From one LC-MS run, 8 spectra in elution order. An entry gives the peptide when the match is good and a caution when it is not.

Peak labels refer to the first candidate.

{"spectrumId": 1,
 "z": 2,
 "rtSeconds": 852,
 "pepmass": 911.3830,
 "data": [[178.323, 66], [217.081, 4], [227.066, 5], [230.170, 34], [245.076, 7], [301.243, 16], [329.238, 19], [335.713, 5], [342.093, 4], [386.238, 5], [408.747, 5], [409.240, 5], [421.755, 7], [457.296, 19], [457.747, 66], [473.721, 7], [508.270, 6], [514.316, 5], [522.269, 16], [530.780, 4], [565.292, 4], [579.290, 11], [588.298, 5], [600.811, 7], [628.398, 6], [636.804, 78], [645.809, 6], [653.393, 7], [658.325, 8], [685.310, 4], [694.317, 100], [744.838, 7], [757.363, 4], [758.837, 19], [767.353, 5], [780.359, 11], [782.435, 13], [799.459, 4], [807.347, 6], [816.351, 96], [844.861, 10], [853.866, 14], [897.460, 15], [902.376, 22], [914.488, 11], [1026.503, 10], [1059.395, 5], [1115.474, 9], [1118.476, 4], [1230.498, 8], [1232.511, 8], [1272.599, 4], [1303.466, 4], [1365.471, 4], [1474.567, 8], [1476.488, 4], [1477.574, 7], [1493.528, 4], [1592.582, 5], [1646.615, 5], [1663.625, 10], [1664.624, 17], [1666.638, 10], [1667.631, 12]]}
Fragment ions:
* 694.317 = b10²⁺
* 816.351 = b12²⁺
* 636.804 = b9²⁺
* 230.170 = cleaved tag
* 902.376 = parent-H2O²⁺
* 329.238 = b1
* 457.296 = b2
* 758.837 = b11²⁺
* 522.269 = b7²⁺
* 301.243 = a1
* 897.460 = b6-NH3
* 782.435 = b5-NH3
* 579.290 = b8²⁺
* 914.488 = b6
* 844.861 = b13²⁺
* 1026.503 = b7-NH3
* 653.393 = b4-NH3
* 245.076 = internal ED
* 807.347 = b12-H2O²⁺
* 514.316 = b3
* 227.066 = internal ED-H2O
* 1476.488 = y13-NH3
* 799.459 = b5
* 1493.528 = y13
* 1272.599 = b9
* 685.310 = b10-H2O²⁺
* 217.081 = internal ED-CO
* 1365.471 = y12
Candidate: [TMT6plex]-VQGREDENDDEDGD, probability 0.99
Precursor error: +0.8 ppm; Matched intensity: 60%; Protein: Histidine-rich calcium-binding protein (Hrc, Q9WVE4); Species: Mus musculus; Residues the ladder does not order: R4-E5

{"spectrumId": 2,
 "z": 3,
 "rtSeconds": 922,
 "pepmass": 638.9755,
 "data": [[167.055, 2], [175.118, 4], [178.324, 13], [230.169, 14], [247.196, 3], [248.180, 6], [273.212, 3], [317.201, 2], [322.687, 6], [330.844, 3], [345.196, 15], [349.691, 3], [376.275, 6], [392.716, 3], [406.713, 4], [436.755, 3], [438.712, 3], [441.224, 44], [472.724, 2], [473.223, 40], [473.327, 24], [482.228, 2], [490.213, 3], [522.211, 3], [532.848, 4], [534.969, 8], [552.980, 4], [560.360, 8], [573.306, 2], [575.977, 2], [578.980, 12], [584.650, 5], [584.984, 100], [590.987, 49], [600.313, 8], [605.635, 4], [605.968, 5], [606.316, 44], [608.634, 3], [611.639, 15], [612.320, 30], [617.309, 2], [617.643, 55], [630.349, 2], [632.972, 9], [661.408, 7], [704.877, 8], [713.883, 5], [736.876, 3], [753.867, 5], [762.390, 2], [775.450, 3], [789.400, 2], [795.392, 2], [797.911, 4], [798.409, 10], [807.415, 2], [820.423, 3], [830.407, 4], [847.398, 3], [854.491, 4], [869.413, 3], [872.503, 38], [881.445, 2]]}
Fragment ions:
* 617.643 = parent-CH4SO³⁺
* 606.316 = parent-H3PO4³⁺
* 441.224 = b3-H2O
* 473.223 = b7-H3PO4²⁺
* 872.503 = y6
* 473.327 = y2
* 345.196 = b1
* 230.169 = cleaved tag
* 632.972 = parent-H2O³⁺
* 560.360 = y3
* 661.408 = y4
* 376.275 = y1
* 854.491 = y6-H2O
* 438.712 = b6²⁺
* 775.450 = y5
* 522.211 = b7²⁺
* 736.876 = y12-H3PO4²⁺
* 436.755 = y6²⁺
* 317.201 = a1
Candidate: [TMT6plex]-N[Deamidated]GGM[Oxidation]RNS[Phospho]PNTSPK[TMT6plex], probability 0.90
Precursor error: -1.3 ppm; Matched intensity: 47%; Protein: Calcium-activated potassium channel subunit alpha-1 (Kcnma1, Q08460); Species: Mus musculus; Residues the ladder does not order: G2-N6

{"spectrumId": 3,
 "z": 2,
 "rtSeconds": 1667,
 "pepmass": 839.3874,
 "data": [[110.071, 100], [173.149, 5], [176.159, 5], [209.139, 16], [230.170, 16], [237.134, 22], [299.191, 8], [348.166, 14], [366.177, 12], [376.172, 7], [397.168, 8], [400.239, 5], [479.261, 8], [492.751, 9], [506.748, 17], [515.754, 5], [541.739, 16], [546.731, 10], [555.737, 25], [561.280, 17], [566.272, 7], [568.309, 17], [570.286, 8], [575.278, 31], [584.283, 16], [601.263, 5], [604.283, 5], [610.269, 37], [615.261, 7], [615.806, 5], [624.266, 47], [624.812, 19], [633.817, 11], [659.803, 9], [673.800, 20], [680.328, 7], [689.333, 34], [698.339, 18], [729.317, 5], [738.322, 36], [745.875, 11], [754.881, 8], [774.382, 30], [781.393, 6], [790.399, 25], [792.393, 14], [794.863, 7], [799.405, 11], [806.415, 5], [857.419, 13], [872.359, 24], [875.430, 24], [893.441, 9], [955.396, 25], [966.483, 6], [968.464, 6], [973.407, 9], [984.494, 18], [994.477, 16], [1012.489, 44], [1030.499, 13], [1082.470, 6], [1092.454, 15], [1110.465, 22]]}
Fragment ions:
* 110.071 = immonium H
* 624.266 = b9²⁺
* 1012.489 = b8-H3PO4
* 738.322 = b11²⁺
* 689.333 = b11-H3PO4²⁺
* 575.278 = b9-H3PO4²⁺
* 774.382 = b6-H3PO4
* 555.737 = b8²⁺
* 955.396 = b7-H2O
* 790.399 = parent-H3PO4²⁺
* 872.359 = b6
* 875.430 = b7-H3PO4
* 1110.465 = b8
* 237.134 = internal HV
* 673.800 = b10²⁺
* 624.812 = b10-H3PO4²⁺
* 568.309 = y5
* 506.748 = b8-H3PO4²⁺
* 230.170 = cleaved tag
* 209.139 = internal HV-CO
* 1092.454 = b8-H2O
* 348.166 = internal HVE-H2O
* 366.177 = internal HVE
* 745.875 = b12-H3PO4²⁺
* 546.731 = b8-H2O²⁺
* 973.407 = b7
* 397.168 = b1
* 479.261 = internal HVEL
* 376.172 = internal THH
* 615.261 = b9-H2O²⁺
* 794.863 = b12²⁺
* 1082.470 = a8
* 729.317 = b11-H2O²⁺
* 400.239 = b2-H3PO4
* 806.415 = y7
Candidate: [TMT6plex]-S[Phospho]TSATDTHHVELA, probability 0.90
Precursor error: -0.4 ppm; Matched intensity: 70%; Protein: Branched-chain alpha-ketoacid dehydrogenase kinase (Bckdk, O55028); Species: Mus musculus; Residues the ladder does not order: T2-D6

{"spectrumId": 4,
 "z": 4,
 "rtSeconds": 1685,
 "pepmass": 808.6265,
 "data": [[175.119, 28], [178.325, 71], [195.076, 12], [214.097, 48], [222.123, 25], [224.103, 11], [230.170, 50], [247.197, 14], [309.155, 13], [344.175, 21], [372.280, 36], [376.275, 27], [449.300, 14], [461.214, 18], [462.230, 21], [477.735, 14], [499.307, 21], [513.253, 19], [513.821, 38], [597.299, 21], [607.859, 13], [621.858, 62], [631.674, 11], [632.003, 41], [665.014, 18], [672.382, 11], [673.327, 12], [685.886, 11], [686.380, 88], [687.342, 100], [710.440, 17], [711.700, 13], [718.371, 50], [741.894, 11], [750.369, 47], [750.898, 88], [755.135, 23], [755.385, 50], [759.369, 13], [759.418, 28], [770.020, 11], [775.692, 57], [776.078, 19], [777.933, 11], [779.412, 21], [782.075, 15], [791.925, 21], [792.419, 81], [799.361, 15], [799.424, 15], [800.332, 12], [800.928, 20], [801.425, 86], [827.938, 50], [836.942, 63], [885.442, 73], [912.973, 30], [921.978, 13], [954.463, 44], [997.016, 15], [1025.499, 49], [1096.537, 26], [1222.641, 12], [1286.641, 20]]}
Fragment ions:
* 687.342 = y6
* 750.898 = b10²⁺
* 686.380 = b9²⁺
* 801.425 = b11²⁺
* 792.419 = b11-H2O²⁺
* 885.442 = y8
* 836.942 = b12²⁺
* 621.858 = b8²⁺
* 827.938 = b12-H2O²⁺
* 230.170 = cleaved tag
* 1025.499 = y10-H3PO4
* 954.463 = y9-H3PO4
* 513.821 = b6²⁺
* 175.119 = y1
* 1096.537 = y11-H3PO4
* 462.230 = y4
* 344.175 = y6²⁺
* 597.299 = y12-H3PO4²⁺
* 513.253 = y10-H3PO4²⁺
* 477.735 = y9-H3PO4²⁺
* 449.300 = b5²⁺
* 921.978 = b14-H3PO4²⁺
* 741.894 = b10-H2O²⁺
Candidate: [TMT6plex]-AK[TMT6plex]PAAQ[Deamidated]SEEETAT[Phospho]SPAAS[Phospho]PTPQSAER, probability 0.90
Precursor error: -0.6 ppm; Matched intensity: 53%; Protein: Eukaryotic translation initiation factor 3 subunit B (Eif3b, Q8JZQ9); Species: Mus musculus; Residues the ladder does not order: A1-A5, S7-E8, T13-S18, P19-T20, P21-Q22, S23-E25

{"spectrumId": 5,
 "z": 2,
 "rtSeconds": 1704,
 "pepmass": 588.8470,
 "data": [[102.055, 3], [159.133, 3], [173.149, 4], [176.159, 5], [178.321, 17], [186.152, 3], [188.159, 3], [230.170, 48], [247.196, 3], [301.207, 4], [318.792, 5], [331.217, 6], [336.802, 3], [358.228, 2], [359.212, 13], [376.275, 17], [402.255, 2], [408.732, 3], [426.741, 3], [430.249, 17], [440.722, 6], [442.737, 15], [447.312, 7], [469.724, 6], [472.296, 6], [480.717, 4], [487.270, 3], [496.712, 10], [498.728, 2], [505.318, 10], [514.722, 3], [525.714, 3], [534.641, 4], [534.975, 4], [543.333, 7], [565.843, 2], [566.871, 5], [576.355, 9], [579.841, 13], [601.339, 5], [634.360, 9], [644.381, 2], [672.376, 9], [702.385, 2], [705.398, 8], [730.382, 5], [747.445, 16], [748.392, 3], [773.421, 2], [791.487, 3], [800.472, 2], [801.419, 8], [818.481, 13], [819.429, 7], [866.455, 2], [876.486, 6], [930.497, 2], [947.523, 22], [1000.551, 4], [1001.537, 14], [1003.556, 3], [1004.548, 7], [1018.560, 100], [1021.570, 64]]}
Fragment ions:
* 230.170 = cleaved tag
* 331.217 = y2
* 301.207 = b1
* 1000.551 = b7
* 102.055 = immonium E
* 402.255 = b2
* 644.381 = b4
* 773.421 = b5
Candidate: [TMT6plex]-ATLEEARR as its M+2 isotope, probability 0.70

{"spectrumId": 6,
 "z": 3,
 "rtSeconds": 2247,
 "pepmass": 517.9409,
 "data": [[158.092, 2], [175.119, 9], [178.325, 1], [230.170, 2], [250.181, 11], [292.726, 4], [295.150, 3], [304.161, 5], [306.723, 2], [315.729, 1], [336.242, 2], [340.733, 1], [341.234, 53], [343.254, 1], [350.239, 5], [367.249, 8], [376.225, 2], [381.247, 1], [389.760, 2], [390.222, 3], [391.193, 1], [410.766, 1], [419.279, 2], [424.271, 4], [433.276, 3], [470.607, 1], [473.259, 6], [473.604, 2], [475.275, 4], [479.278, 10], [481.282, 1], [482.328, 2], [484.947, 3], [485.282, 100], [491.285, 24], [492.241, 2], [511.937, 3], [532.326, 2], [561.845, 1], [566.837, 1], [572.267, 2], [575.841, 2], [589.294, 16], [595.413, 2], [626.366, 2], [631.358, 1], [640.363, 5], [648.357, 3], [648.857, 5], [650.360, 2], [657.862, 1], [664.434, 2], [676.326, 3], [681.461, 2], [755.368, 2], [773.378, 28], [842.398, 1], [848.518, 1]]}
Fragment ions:
* 485.282 = parent-H3PO4³⁺
* 341.234 = b4-H2O²⁺
* 589.294 = y5
* 250.181 = b2²⁺
* 175.119 = y1
* 473.259 = b6-H2O²⁺
* 640.363 = b10-H3PO4²⁺
* 304.161 = y2
* 350.239 = b4²⁺
* 511.937 = parent-H2O³⁺
* 295.150 = y5²⁺
* 433.276 = b6-H3PO4²⁺
* 492.241 = y4
* 575.841 = b9-H3PO4²⁺
* 482.328 = b2-NH3
* 755.368 = y7-H3PO4
* 306.723 = b3²⁺
* 532.326 = b8-H3PO4²⁺
* 230.170 = cleaved tag
* 681.461 = b4-H2O
* 158.092 = y1-NH3
* 572.267 = y5-NH3
* 595.413 = b3-NH3
* 389.760 = b5-H2O²⁺
* 391.193 = y3
* 343.254 = b1
* 842.398 = y8-H3PO4
Candidate: [TMT6plex]-LRLSPS[Phospho]PTSQ[Deamidated]R, probability 0.85
Precursor error: -0.8 ppm; Matched intensity: 66%; Protein: Prelamin-A/C (Lmna, P48678); Species: Mus musculus; Residues the ladder does not order: P5-S6

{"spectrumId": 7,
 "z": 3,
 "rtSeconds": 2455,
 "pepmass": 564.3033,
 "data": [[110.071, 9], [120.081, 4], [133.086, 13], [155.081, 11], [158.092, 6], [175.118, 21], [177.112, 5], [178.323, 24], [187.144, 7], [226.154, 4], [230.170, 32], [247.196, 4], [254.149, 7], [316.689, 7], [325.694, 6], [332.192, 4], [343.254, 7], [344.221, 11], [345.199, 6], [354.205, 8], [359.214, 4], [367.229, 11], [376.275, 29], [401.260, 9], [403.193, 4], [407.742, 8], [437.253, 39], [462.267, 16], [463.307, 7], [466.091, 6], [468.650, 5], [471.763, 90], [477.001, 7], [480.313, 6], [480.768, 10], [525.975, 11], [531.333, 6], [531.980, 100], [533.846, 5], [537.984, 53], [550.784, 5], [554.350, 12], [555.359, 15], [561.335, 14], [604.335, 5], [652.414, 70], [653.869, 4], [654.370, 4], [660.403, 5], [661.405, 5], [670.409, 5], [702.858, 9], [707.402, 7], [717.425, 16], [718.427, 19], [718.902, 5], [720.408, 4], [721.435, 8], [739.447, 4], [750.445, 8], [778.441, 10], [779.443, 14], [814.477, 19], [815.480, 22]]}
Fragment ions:
* 230.170 = cleaved tag
* 815.480 = y8 13C
* 175.118 = y1
* 814.477 = y8
* 718.427 = y7 13C
* 717.425 = y7
* 462.267 = y4
* 779.443 = b6-H3PO4 13C
* 561.335 = y5
* 367.229 = b1
* 778.441 = b6-H3PO4
* 110.071 = immonium H
* 407.742 = y8²⁺
* 354.205 = b5-H3PO4²⁺
* 707.402 = b5-H3PO4
* 254.149 = internal PGV
* 480.313 = b2
* 325.694 = b4-H3PO4²⁺
* 158.092 = y1-NH3
* 661.405 = y6 13C
* 660.403 = y6
* 359.214 = y7²⁺
* 403.193 = b5²⁺
Candidate: [TMT6plex]-HLS[Phospho]TGAPGVVSVTR as its M+1 isotope, probability 0.70; [TMT6plex]-HLST[Phospho]GAPGVVSVTR as its M+1 isotope, probability 0.30
Protein: Oxysterol-binding protein-related protein 10 (Osbpl10, S4R1M9); Species: Mus musculus

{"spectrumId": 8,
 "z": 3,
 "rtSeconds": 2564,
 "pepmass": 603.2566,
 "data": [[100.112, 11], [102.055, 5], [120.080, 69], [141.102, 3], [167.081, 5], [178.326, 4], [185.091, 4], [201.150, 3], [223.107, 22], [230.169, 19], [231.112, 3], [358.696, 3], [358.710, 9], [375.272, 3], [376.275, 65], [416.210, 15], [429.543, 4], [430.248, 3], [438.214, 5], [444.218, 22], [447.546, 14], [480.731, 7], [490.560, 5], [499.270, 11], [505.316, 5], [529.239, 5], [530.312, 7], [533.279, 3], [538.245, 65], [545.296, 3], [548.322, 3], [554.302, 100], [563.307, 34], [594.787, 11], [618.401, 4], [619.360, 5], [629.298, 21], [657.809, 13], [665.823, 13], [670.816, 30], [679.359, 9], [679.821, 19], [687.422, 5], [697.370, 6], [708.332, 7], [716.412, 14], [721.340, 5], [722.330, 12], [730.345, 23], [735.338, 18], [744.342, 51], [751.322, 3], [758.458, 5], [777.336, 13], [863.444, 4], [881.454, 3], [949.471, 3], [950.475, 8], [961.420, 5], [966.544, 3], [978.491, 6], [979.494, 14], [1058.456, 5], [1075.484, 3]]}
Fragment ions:
* 120.080 = immonium F
* 538.245 = b8²⁺
* 744.342 = b12-H3PO4²⁺
* 223.107 = y2
* 629.298 = b10-H3PO4²⁺
* 679.821 = b11-H3PO4²⁺
* 230.169 = cleaved tag
* 416.210 = b6²⁺
* 594.787 = b9²⁺
* 480.731 = b7²⁺
* 529.239 = b8-H2O²⁺
* 102.055 = immonium E
* 1058.456 = b8-NH3
* 358.696 = b5²⁺
* 1075.484 = b8
Candidate: [TMT6plex]-ASRGDDEDIS[Phospho]TEFG, probability 0.90; [TMT6plex]-ASRGDDEDIST[Phospho]EFG, probability 0.05
Precursor error: -1.8 ppm; Matched intensity: 36%; Protein: Histidine-rich calcium-binding protein (Hrc, Q9WVE4); Species: Mus musculus; Residues the ladder does not order: A1-D5, S10-E12, F13-G14

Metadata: This one is from Mus musculus. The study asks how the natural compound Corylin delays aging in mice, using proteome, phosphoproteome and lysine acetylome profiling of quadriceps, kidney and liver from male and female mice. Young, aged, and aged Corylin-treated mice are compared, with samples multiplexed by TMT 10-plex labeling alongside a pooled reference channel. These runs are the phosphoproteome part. Sample conditions: strain: C57BL/6J; material: quadriceps muscle; extract: TiO2 phosphopeptide enrichment (acetyl-lysine flow-through); sex: female; mixed groups: young, aged, aged + Corylin, pooled reference. The proteins underwent trypsin digestion. Data acquired on Orbitrap Fusion Lumos.